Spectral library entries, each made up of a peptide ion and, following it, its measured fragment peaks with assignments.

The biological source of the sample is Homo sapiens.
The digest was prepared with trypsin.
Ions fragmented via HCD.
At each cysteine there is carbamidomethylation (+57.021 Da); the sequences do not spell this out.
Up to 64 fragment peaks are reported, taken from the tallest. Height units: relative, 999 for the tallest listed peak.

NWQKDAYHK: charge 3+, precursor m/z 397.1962
110.07=100 immonium H
129.10=155 y1-H2O
130.07=228
130.09=76 y1-NH3
132.08=90
136.08=43 immonium Y
147.11=128 y1
159.09=165 immonium W
169.08=72
170.06=37
225.07=40
237.99=121
259.64=285 y4++
266.16=36 y2-H2O
273.13=352 a2
281.98=266
284.17=115 y2
295.01=307
301.13=180 b2
305.99=696
317.15=46 y5++
325.16=33
339.00=81
353.02=68
353.51=43
356.84=42
359.18=106 y8+++
362.51=116
371.84=164
372.51=81
374.17=74
376.52=250
379.84=271
380.51=81
381.01=42
381.20=34 y6++
382.19=166
385.52=195
385.85=449
391.20=103 parent-H2O+++
391.52=904 parent-NH3+++
427.22=43
427.72=80
436.23=254 y7-H2O++
436.72=618 y7-NH3++
445.23=306 y7++
447.24=87 y3
485.23=40
513.73=42
518.27=110 y4
520.76=81
522.75=42
529.27=88 y8-H2O++
529.76=125 y8-NH3++
531.24=36
534.26=37
534.76=116
538.27=999 y8++
543.26=658
615.29=36 y5-H2O
633.30=156 y5
655.29=82 b5-NH3
672.31=73 b5
761.39=79 y6
Estimated probability: 0.99